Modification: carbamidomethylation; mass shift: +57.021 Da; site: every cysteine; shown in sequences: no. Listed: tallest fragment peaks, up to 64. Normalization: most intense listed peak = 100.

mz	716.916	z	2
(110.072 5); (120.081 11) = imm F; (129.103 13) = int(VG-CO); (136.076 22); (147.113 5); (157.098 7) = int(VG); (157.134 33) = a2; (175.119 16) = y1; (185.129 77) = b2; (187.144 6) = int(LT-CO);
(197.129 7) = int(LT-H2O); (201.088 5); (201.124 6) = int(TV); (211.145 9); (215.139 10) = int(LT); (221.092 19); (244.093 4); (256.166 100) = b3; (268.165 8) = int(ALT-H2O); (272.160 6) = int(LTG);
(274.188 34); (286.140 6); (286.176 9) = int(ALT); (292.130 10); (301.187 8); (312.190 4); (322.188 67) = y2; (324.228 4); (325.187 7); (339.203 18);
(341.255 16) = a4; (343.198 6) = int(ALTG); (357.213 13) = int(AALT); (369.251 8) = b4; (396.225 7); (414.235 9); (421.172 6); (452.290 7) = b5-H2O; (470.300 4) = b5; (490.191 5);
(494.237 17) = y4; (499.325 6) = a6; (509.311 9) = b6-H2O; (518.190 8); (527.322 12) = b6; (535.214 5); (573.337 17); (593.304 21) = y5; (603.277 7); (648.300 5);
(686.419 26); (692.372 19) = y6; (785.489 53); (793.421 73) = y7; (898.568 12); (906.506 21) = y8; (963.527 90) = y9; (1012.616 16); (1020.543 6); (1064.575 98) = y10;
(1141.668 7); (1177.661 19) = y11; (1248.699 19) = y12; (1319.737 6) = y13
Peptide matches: {"IAALTGITVVGDFR": "high"}
Molecular formula: C65H109N17O19
Calculated monoisotopic mass: 1431.8086 Da
Share of listed intensity explained: 71%
Bond coverage: 12 of 13
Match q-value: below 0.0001
Species: Photorhabdus laumondii
Neutral mass: 1431.817 Da
Stretches of unproven order: G11-D12

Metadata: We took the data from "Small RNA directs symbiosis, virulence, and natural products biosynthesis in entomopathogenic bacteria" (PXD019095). In terms of species, the sample is from Photorhabdus laumondii. The study examines how the Hfq-dependent small RNA ArcZ controls specialized metabolite production in entomopathogenic bacteria by base-pairing with the mRNA of the repressor HexA. Label-free proteomics of bacterial cell pellets was used alongside transcriptomics to describe the regulon. Protein digestion was performed with trypsin. Run on Q Exactive.